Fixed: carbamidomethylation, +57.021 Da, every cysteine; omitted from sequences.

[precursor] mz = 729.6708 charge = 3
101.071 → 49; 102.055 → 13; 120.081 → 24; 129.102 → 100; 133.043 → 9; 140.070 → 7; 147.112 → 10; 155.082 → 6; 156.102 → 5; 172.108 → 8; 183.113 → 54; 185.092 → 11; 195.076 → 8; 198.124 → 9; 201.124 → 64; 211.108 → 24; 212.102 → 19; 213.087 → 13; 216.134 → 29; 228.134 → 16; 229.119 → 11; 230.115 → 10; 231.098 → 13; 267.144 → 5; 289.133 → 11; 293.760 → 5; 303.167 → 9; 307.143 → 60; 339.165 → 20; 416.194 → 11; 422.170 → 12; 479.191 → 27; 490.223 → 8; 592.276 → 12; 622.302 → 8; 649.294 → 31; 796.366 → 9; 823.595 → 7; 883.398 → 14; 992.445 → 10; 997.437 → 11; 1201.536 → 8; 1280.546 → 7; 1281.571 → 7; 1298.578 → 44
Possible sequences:
- EVQTESSKPGFNSFGLGDCK	99%
PTMs: only the fixed ones | Calculated monoisotopic mass: 2185.9950 Da | Mass error: -2.0 ppm | Explained intensity: 82%
Identified fragments:
101.07: imm Q
102.06: a1
120.08: imm F
129.10: y1-18
133.04: imm C(cam)
147.11: y1
155.08: internal PG
198.12: internal SK-18
201.12: a2
211.11: b2-18
212.10: internal QT-18
216.13: internal SK
228.13: internal VQ
229.12: b2
230.12: internal QT
231.10: y4-18^2
289.13: y2-18
303.17: internal SSK
307.14: y2
339.17: b3-18
416.19: internal PGFN
422.17: y3
479.19: y4
490.22: y9-18^2
592.28: y5
649.29: y6
796.37: y7
883.40: y8
997.44: y9
1201.54: y11
1281.57: y12-17
1298.58: y12

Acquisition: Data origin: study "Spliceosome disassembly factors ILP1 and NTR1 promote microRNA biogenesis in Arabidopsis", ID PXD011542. The biological source of the sample is Arabidopsis thaliana. Study of how the intron lariat spliceosome disassembly factors ILP1 and NTR1 promote microRNA biogenesis in Arabidopsis. Immunoprecipitation with GFP-Trap from flowers of plants expressing ILP1-GFP or free GFP (35S-GFP control), followed by LC-MS/MS, identifies ILP1-interacting proteins such as NTR1. Protease for the digest: trypsin. Mass spectrometer LTQ Orbitrap Elite, fragmentation HCD.